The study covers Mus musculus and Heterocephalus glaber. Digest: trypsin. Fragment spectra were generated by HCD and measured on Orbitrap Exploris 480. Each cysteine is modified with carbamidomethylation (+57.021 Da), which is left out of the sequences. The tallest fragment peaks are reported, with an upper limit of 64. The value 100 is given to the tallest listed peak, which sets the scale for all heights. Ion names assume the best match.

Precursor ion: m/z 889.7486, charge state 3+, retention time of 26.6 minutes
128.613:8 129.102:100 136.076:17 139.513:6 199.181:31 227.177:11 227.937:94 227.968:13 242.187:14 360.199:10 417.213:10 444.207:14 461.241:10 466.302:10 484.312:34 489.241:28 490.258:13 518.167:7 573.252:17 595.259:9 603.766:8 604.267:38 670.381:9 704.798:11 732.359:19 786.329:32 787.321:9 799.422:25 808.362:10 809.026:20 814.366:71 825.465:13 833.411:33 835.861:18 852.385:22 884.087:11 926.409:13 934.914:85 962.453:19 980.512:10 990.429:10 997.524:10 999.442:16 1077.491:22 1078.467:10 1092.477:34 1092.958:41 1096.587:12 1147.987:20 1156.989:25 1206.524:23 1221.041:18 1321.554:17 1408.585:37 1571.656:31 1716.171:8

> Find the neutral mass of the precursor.
In daltons, 2666.224, from (m/z − 1.00728) × 3.

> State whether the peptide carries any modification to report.
No.

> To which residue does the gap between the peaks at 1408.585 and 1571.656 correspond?
The gap comes to 163.071. The residue that fits is tyrosine (Y), residue mass 163.063.

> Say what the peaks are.
| m/z | ion |
|---|---|
| 360.199 | y3 +NAR |
| 489.241 | y4 +E |
| 604.267 | y5 +D |
| 732.359 | y6 +K |
| 833.411 | y7 +T |
| 417.213 | y7^2+ |
| 962.453 | y8 +E |
| 1077.491 | y9 +D |
| 1206.524 | y10 +E |
| 603.766 | y10^2+ |
| 1321.554 | y11 +D |
| 1408.585 | y12 +S |
| 704.798 | y12^2+ |
| 1571.656 | y13 +Y |
| 786.329 | y13^2+ |
| 835.861 | y14^2+ +V |
| 934.914 | y16^2+ +PT |
| 999.442 | y17^2+ +E |
| 1092.477 | y19^2+ +GE |
| 1156.989 | y20^2+ +E |
| 1221.041 | y21^2+ +K |
| 227.177 | b2 +LL |
| 484.312 | b4 +KE |
| 670.381 | b6 +GE |
| 799.422 | b7 +E |
| 997.524 | b9 +PT |
| 1096.587 | b10 +V |
| 595.259 | y10-NH3^2+ |
| 926.409 | y16-NH3^2+ |
| 990.429 | y17-H2O^2+ |
| 1147.987 | y20-H2O^2+ |
| 466.302 | b4-H2O |
| 980.512 | b9-NH3 |
| 490.258 | b9-H2O^2+ |
| 199.181 | a2 |
| 884.087 | p-NH3^3+ |
| 242.187 | internal LK |
| 444.207 | internal KEGE |
| 461.241 | internal PTVY |
| 136.076 | imm. Y |

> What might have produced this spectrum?
LLKEGEEPTVYSDEDETKDENAR
Estimated confidence: near certain, 99%
Not ruled out: none found

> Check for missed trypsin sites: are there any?
2 skipped, after K3 and K18.

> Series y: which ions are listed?
y3, y4, y5, y6, y7, y8, y9, y10, y11, y12, y13, y14, y16, y17, y19, y20 and y21.

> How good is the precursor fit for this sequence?
The computed m/z is 889.7471; the error is therefore +1.7 ppm.

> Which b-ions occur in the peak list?
b2, b4, b6, b7, b9 and b10.